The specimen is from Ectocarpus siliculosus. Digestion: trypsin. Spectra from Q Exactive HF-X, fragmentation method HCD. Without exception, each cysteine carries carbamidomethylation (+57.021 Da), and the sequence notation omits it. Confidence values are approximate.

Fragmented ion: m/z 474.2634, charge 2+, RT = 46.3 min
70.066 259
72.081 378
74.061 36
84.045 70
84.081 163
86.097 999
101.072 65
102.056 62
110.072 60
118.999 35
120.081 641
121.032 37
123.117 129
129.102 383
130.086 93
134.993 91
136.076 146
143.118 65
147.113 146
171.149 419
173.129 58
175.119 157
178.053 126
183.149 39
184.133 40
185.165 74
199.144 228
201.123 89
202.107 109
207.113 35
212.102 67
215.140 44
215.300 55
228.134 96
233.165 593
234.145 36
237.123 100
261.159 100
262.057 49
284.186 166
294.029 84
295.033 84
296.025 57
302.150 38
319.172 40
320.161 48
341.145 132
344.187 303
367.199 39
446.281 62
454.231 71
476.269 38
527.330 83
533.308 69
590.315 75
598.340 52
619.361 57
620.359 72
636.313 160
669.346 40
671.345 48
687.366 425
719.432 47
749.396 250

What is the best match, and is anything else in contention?
LFPNELSK
Conf.: very strong, 98%
Other possibilities: none found

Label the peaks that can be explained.
imm. P (70.066), imm. E-H2O (84.045), imm. K-NH3 (84.081), imm. L/I (86.097), imm. E (102.056), imm. F (120.081), y1-H2O (129.102), y1-NH3 (130.086), y1 (147.113), internal LS-CO (173.129), internal LS (201.123), internal PN (212.102), a2 (233.165), y2 (234.145), b2 (261.159), internal PNE (341.145), y6++ (344.187), internal PNEL (454.231), y4 (476.269), y5 (590.315), y6 (687.366)

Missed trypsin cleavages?
Count: 0.